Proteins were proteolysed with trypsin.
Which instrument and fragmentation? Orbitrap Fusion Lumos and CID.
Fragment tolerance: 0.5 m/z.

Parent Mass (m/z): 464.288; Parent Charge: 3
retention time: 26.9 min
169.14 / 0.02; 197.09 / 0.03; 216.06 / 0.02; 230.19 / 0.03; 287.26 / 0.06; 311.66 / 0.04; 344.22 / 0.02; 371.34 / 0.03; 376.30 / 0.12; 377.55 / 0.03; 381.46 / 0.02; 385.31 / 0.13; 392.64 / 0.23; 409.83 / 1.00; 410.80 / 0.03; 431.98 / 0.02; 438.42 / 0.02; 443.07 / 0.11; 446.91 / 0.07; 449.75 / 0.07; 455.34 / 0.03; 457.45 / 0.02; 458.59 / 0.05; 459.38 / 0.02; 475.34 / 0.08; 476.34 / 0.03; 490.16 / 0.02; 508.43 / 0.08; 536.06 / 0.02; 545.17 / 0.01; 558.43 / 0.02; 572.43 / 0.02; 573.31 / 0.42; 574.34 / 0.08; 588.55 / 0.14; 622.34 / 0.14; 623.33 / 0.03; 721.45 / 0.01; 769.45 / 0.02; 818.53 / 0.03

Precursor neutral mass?
Take the m/z, subtract 1.00728, multiply what remains by 3, and you get 1389.842 Da.

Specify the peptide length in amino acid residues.
Peptide length = 8 residues.

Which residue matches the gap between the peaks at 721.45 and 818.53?
Gap of 97.08 observed, consistent with residue mass 97.05 for proline (P).

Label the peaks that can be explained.
376.30 [y1], 475.34 [y2], 622.34 [y3], 311.66 [y3++], 721.45 [y4], 818.53 [y5], 409.83 [y5++], 588.55 [y6++], 392.64 [y6+++], 216.06 [b2], 573.31 [b3], 287.26 [b3++], 769.45 [b5], 385.31 [b5++], 508.43 [b7++], 449.75 [b6-H2O++], 476.34 [y2 iso1], 574.34 [b3 iso1], 623.33 [y3 iso1]

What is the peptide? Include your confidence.
SQK(tmt)PVM(ox)VK(tmt) (confidence 0.99)

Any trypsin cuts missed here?
No missed sites.

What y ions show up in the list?
y1, y2, y3, y4, y5 and y6.

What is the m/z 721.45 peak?
The ion y4 gives the peak at m/z 721.45; it corresponds to the last 4 residues (VMVK), charge 1+.

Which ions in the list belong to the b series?
b2, b3, b5 and b7.